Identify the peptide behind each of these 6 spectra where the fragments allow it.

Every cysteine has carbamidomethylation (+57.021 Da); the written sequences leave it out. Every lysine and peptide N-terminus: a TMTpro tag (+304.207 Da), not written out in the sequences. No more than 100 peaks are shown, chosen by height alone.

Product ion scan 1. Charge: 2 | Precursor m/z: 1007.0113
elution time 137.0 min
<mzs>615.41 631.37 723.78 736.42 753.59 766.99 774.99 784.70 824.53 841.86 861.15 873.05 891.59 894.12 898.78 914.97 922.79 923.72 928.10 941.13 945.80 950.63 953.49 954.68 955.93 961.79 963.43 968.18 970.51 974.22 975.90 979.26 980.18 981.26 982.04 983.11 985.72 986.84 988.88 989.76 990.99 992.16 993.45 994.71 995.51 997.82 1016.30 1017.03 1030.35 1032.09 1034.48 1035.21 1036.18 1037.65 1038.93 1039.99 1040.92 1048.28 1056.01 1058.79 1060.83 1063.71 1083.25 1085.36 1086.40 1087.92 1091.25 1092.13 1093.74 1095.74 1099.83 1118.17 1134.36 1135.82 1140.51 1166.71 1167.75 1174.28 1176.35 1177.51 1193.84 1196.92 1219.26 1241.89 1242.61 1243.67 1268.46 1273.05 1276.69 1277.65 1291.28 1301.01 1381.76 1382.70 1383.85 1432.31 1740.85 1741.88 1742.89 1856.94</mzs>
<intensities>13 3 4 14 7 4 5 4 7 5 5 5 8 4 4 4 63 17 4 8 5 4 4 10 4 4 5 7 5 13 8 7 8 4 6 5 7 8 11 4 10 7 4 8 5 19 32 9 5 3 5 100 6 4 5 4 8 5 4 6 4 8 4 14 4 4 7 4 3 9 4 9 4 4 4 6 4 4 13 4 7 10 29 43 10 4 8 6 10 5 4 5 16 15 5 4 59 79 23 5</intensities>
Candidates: not identified

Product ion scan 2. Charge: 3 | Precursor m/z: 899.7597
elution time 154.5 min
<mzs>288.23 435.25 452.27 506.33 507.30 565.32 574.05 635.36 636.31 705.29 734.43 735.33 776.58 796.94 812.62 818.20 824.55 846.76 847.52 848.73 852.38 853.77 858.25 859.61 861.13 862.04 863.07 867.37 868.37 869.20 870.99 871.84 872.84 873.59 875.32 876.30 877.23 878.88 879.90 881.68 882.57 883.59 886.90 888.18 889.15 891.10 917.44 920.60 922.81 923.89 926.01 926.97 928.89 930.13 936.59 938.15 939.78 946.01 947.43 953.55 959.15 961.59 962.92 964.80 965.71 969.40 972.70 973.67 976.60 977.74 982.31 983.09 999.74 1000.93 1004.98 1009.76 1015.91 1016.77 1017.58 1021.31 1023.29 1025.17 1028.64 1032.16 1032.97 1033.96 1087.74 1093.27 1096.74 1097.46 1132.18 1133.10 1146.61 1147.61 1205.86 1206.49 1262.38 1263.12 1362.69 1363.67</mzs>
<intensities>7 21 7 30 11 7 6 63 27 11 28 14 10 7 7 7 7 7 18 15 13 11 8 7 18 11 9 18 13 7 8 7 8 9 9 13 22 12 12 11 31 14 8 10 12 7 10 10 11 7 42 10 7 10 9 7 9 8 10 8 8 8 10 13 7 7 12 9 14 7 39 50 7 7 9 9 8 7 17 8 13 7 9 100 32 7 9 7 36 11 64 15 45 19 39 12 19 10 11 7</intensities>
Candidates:
1. FLGS(ph)DLESEDDEELVEAFLR [fairly high]
Explained intensity: 50%; From protein: Coiled-coil domain-containing protein 8 (CCDC8, Q9H0W5); Species: Homo sapiens; Residues whose order the peaks leave open: G3-L6, S8-E9
Peak labels: 288.23 [y2], 435.25 [y3], 506.33 [y4], 635.36 [y5], 734.43 [y6], 847.52 [y7], 976.60 [y8], 776.58 [y13^2+], 452.27 [b1], 565.32 [b2], 1017.58 [b6], 1146.61 [b7], 1362.69 [b9], 796.94 [b11^2+], 926.01 [b13^2+], 982.31 [b14^2+], 1032.16 [b15^2+], 1096.74 [b16^2+], 1132.18 [b17^2+], 1205.86 [b18^2+], 1262.38 [b19^2+], 946.01 [y16-H2O^2+], 812.62 [b12-H3PO4^2+], 852.38 [b12-H2O^2+], 867.37 [parent-H3PO4^3+], 507.30 [y4 isotope], 636.31 [y5 isotope], 735.33 [y6 isotope], 977.74 [y8 isotope], 1147.61 [b7 isotope], 1363.67 [b9 isotope]

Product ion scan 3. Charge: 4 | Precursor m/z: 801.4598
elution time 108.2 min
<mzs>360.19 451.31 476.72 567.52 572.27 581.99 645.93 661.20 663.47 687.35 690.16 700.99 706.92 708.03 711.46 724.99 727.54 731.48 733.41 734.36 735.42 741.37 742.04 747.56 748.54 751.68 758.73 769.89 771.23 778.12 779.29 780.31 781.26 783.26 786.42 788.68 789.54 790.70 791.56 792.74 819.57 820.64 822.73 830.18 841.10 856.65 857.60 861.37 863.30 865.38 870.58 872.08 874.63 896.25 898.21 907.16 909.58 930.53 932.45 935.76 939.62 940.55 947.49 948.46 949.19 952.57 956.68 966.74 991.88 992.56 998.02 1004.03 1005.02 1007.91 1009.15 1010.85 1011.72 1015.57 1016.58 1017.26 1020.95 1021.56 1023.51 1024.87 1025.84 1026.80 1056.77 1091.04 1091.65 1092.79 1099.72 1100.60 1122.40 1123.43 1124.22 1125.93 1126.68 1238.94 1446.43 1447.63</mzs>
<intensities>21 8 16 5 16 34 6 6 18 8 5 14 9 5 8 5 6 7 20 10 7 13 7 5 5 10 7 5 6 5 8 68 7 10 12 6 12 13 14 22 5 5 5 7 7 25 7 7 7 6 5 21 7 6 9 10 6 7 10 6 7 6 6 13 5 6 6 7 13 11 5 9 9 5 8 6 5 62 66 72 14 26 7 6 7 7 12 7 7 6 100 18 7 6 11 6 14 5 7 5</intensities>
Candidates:
1. SKQPLYSSIVTVEASKPN(deam)GQR [fairly high]
Explained intensity: 26%; From protein: Protocadherin-7 (PCDH7, O60245); Species: Homo sapiens; Residues whose order the peaks leave open: S1-Q3, P4-Y6, S8-V10, E13-A14, P17-N18, G19-R21
Peak labels: 360.19 [y3], 572.27 [y5], 1091.65 [y7], 896.25 [y14^2+], 939.62 [y15^2+], 952.57 [b3], 476.72 [b3^2+], 663.47 [b6^2+], 706.92 [b7^2+], 856.65 [b10^2+], 907.16 [b11^2+], 956.68 [b12^2+], 1056.77 [b14^2+], 1099.72 [b15^2+], 898.21 [b11-H2O^2+], 581.99 [b5^2+ or y8^2+], 1020.95 [y16^2+ or b13^2+], 1092.79 [y7 isotope]

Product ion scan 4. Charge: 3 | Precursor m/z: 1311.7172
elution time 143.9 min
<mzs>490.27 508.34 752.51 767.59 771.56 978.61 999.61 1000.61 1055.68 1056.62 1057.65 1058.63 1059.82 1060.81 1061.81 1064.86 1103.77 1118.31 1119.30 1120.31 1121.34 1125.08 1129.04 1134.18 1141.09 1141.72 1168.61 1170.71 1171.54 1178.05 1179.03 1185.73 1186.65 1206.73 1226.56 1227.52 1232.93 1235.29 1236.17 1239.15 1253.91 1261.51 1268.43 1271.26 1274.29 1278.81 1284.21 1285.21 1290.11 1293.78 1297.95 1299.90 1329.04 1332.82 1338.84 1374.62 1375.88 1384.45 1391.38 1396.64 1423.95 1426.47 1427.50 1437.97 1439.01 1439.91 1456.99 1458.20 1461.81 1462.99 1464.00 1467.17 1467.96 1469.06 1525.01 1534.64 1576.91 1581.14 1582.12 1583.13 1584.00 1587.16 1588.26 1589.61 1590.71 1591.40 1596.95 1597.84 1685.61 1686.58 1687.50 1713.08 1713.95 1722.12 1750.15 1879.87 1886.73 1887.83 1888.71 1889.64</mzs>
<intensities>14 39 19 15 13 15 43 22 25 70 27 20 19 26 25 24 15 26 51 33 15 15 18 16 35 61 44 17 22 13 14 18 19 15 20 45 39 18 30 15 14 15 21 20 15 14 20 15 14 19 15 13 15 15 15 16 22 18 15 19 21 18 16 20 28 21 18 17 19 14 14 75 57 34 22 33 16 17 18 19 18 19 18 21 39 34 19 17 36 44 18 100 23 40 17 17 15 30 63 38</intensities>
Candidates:
1. GQPAIIDGELYN(deam)EVKVEESSWLIEDGK at M+1 [fairly high]
Explained intensity: 39%; From protein: Nuclear migration protein nudC (NUDC, Q9Y266); Species: Homo sapiens; Residues whose order the peaks leave open: G1-Q2, P3-I5, L10-Y11, E13-V14, S19-W21, E24-D25, G26-K27
Peak labels: 508.34 [y2], 752.51 [y4], 978.61 [y6], 1338.84 [y9], 1596.95 [y11], 1064.86 [y13^2+], 1179.03 [y15^2+], 1236.17 [y16^2+], 1374.62 [y18^2+], 1439.01 [y19^2+], 1467.17 [y20^2+], 1525.01 [y21^2+], 1722.12 [y25^2+], 490.27 [b2], 771.56 [b5], 999.61 [b7], 1056.62 [b8], 1185.73 [b9], 1461.81 [b11], 1576.91 [b12], 1119.30 [b15^2+], 1168.61 [b16^2+], 1232.93 [b17^2+], 1297.95 [b18^2+], 1534.64 [b22^2+], 1590.71 [b23^2+], 1713.08 [b25^2+], 1375.88 [b20-H2O^2+], 1000.61 [b7 isotope], 1057.65 [b8 isotope], 1462.99 [b11 isotope], 1597.84 [y11 isotope]

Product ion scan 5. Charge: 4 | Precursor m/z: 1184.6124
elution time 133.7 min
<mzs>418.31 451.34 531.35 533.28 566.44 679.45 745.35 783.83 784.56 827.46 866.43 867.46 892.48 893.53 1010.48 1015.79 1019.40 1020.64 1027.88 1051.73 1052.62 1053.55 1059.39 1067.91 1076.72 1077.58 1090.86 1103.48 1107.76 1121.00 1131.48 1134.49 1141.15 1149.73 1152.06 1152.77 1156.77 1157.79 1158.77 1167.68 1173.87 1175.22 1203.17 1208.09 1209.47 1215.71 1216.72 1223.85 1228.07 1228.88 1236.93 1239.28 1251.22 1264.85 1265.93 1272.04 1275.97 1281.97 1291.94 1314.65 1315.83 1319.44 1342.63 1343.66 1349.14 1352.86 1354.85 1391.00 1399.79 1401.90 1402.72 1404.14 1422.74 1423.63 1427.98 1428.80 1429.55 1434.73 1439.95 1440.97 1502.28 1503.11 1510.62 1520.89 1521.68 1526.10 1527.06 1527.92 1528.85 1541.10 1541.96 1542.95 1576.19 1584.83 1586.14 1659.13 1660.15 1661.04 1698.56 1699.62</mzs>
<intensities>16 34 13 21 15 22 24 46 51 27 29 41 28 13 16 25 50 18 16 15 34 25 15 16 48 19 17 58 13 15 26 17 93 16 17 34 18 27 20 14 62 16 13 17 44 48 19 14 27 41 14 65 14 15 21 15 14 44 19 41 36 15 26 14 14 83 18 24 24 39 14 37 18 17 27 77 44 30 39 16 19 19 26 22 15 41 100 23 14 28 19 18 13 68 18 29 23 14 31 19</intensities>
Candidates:
1. ILPYLDKDSPQSADCN(deam)QEIATSHNIVYCGGVLDK at M+1 [low]
2. ILPYLDKDSPQSADCNQ(deam)EIATSHNIVYCGGVLDK at M+1 [very low]
3. ILPYLDKDSPQ(deam)SADCNQEIATSHNIVYCGGVLDK at M+1 [very low]
Peak labels for the first candidate: 451.34 [y1], 566.44 [y2], 679.45 [y3], 892.48 [y6], 1052.62 [y7], 1215.71 [y8], 1314.65 [y9], 1427.98 [y10], 1090.86 [y17^2+], 1428.80 [y23^2+], 1541.10 [y25^2+], 1584.83 [y26^2+], 1239.28 [y28^3+], 1439.95 [y33^3+], 418.31 [b1], 531.35 [b2], 783.83 [b8^2+], 827.46 [b9^2+], 1076.72 [b14^2+], 1156.77 [b15^2+], 1342.63 [b18^2+], 1434.73 [b20^2+], 1103.48 [b24^3+], 1141.15 [b25^3+], 1281.97 [b28^3+], 1352.86 [b31^3+], 1019.40 [b6 or b13^2+], 893.53 [y6 isotope], 1053.55 [y7 isotope], 1216.72 [y8 isotope], 1315.83 [y9 isotope]

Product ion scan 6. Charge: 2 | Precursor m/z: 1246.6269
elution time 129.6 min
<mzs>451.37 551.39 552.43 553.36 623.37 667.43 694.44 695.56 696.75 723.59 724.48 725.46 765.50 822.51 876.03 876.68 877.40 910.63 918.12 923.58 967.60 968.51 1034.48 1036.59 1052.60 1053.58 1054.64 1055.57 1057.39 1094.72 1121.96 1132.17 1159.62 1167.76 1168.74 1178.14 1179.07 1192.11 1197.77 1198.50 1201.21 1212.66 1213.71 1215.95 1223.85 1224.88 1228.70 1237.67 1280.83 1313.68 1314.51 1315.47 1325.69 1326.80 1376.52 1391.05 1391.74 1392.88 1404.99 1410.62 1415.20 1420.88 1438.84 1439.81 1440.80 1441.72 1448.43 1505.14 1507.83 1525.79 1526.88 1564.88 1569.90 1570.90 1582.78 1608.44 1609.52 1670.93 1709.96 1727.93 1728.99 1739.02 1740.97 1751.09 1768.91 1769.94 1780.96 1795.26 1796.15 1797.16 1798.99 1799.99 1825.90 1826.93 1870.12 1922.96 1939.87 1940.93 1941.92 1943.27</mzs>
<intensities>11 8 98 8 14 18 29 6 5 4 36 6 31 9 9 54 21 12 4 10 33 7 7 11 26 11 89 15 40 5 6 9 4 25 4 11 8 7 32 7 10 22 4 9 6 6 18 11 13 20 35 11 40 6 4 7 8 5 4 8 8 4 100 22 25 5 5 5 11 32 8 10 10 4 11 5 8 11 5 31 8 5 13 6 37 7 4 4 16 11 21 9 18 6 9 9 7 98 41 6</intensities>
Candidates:
1. SCAAAGTECLISGWGN(deam)TK [fairly high]
Explained intensity: 68%; From protein: Trypsin (P00761); Species: Sus scrofa; Residues whose order the peaks leave open: S1-A3
Peak labels: 451.37 [y1], 552.43 [y2], 667.43 [y3], 724.48 [y4], 910.63 [y5], 967.60 [y6], 1054.64 [y7], 1167.76 [y8], 1280.83 [y9], 1440.80 [y10], 1569.90 [y11], 1670.93 [y12], 1727.93 [y13], 1798.99 [y14], 1870.12 [y15], 623.37 [b3], 694.44 [b4], 765.50 [b5], 822.51 [b6], 923.58 [b7], 1052.60 [b8], 1212.66 [b9], 1325.69 [b10], 1438.84 [b11], 1525.79 [b12], 1582.78 [b13], 1768.91 [b14], 1825.90 [b15], 1036.59 [y7-H2O], 1709.96 [y13-H2O], 1780.96 [y14-H2O], 1034.48 [b8-H2O], 1420.88 [b11-H2O], 1507.83 [b12-H2O], 1564.88 [b13-H2O], 1922.96 [b16-H2O], 1940.93 [b16 or y16], 1237.67 [parent-H2O^2+], 553.36 [y2 isotope], 695.56 [b4 isotope], 725.46 [y4 isotope], 968.51 [y6 isotope], 1053.58 [b8 isotope], 1055.57 [y7 isotope], 1168.74 [y8 isotope], 1213.71 [b9 isotope], 1326.80 [b10 isotope], 1439.81 [b11 isotope], 1441.72 [y10 isotope], 1526.88 [b12 isotope], 1570.90 [y11 isotope], 1728.99 [y13 isotope], 1769.94 [b14 isotope], 1799.99 [y14 isotope], 1826.93 [b15 isotope]

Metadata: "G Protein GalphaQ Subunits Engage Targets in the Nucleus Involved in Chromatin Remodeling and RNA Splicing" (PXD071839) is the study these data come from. In terms of species, the sample is from Homo sapiens. Proximity labeling screen to identify signaling partners of the G protein alpha subunit Galphaq in HEK293A cells using TurboID fused to wild-type or constitutively active (Q209L) Galphaq, with a plasma membrane-targeted TurboID-CaaX as a non-specific control, each in triplicate. Biotinylated proteins were captured by streptavidin and quantified by TMT10plex multiplexed LC-MS/MS. Experimental condition: strain: HEK293A; material: cells; extract: streptavidin pulldown of biotinylated proteins; multiplexed conditions: Galphaq(Q209L)-TurboID, Galphaq(wild type)-TurboID, TurboID-CaaX control. Protease: trypsin. Fragmentation: CID; instrument: Orbitrap Fusion. Expect fragment mass errors of up to 0.5 m/z.